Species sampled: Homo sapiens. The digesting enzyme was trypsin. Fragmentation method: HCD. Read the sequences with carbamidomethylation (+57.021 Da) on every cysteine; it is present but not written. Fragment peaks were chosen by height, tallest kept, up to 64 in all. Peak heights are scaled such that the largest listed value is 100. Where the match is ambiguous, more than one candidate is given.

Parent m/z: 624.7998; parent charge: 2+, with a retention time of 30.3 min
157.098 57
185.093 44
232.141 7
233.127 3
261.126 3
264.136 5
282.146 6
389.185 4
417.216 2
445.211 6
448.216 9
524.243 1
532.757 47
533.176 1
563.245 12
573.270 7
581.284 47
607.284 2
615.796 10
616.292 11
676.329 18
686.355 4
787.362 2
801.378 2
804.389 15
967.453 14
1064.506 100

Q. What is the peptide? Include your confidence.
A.
* SPPYQLDSQ[Deamidated]GR (99%)

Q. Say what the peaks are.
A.
* 157.098 = a2+
* 185.093 = b2+
* 232.141 = y2+
* 233.127 = int PY-CO
* 261.126 = int PY
* 264.136 = b3-H2O+
* 282.146 = b3+
* 389.185 = int PYQ
* 417.216 = a4+
* 445.211 = b4+
* 448.216 = y4+
* 524.243 = y9-NH3++
* 532.757 = y9++
* 563.245 = y5+
* 573.270 = b5+
* 581.284 = y10++
* 615.796 = prec-H2O++
* 616.292 = prec-NH3++
* 676.329 = y6+
* 686.355 = b6+
* 787.362 = y7-NH3+
* 801.378 = b7+
* 804.389 = y7+
* 967.453 = y8+
* 1064.506 = y9+

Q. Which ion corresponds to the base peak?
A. The ion y9+ gives the peak at m/z 1064.506; it corresponds to the last 9 residues (PYQLDSQGR), charge 1+.

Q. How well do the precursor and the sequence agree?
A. The computed m/z is 624.7964; the error is therefore +5.5 ppm.